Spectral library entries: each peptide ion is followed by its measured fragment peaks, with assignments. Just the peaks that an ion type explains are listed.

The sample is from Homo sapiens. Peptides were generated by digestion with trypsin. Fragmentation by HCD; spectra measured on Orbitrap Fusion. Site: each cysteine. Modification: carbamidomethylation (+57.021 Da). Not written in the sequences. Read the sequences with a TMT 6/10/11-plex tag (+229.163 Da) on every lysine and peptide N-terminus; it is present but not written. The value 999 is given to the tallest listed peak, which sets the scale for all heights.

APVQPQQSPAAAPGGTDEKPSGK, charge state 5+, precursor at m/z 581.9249
141.102,96 "int. PA-CO"
155.081,118 "int. PG"
169.096,193 "int. PA"
198.123,56 "int. QP-CO"
212.103,91 "int. PGG"
226.118,349 "int. QP"
230.170,373 "cleaved tag"
240.134,242 "int. PAA"
256.129,89 "int. SPA"
301.206,523 "b1"
309.195,70 "y4^2"
311.171,73 "int. PAAA"
327.166,57 "int. SPAA"
354.176,224 "int. QPQ"
398.259,98 "b2"
428.175,69 "int. PGGTD"
433.295,71 "y2"
441.208,133 "int. PQQS"
469.331,136 "a3"
487.306,98 "int. EK"
487.822,174 "y5^2"
497.327,668 "b3"
510.955,275 "y11^3"
520.331,143 "y3"
552.344,288 "y6^2"
597.390,138 "a4"
609.298,65 "int. PQQSPA"
609.858,145 "y7^2"
617.379,633 "y4"
625.384,999 "b4"
660.380,94 "y8^2"
688.888,193 "y9^2"
708.398,83 "y10-H2O^2"
717.402,523 "y10^2"
756.923,129 "y11-H2O^2"
765.928,954 "y11^2"
801.448,99 "y12^2"
850.499,141 "b6"
921.009,76 "y15^2"
978.557,79 "b7"
1065.590,112 "b8"
1530.835,54 "y11"
Conf.: very strong, 99%

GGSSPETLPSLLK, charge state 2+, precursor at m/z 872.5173
185.092,58 "int. SP"
230.169,997 "cleaved tag"
287.191,179 "b1"
298.174,68 "int. LPS"
328.150,72 "int. PET"
344.211,93 "b2"
376.275,718 "y1"
403.249,93 "a3"
431.245,240 "b3"
489.359,352 "y2"
490.281,242 "a4"
518.275,481 "b4"
602.449,94 "y3"
689.473,83 "y4"
716.377,98 "a6"
744.369,319 "b6"
786.526,999 "y5"
827.407,124 "b7-H2O"
845.417,571 "b7"
863.999,100 "p-NH3^2"
899.613,143 "y6"
930.508,240 "a8"
940.491,123 "b8-H2O"
958.501,605 "b8"
1000.650,118 "y7"
1142.594,117 "b10"
1226.751,225 "y9"
1255.663,110 "b11"
1368.740,101 "b12"
Conf.: very strong, 99%

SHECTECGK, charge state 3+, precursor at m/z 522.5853
133.043,495 "imm C(cam)"
227.634,367 "b2^2"
230.169,999 "cleaved tag"
289.207,67 "a1"
292.155,487 "b3^2"
297.168,63 "y3^2"
317.200,275 "b1"
372.170,335 "b4^2"
376.275,341 "y1"
413.685,130 "b5-H2O^2"
426.266,219 "a2"
433.296,796 "y2"
436.249,91 "b2-H2O"
454.260,954 "b2"
555.302,148 "a3"
576.296,75 "y3-NH3"
583.301,557 "b3"
593.326,777 "y3"
704.360,179 "y4-H2O"
715.339,63 "a4"
722.370,349 "y4"
743.336,63 "b4"
823.417,127 "y5"
Conf.: very strong, 99%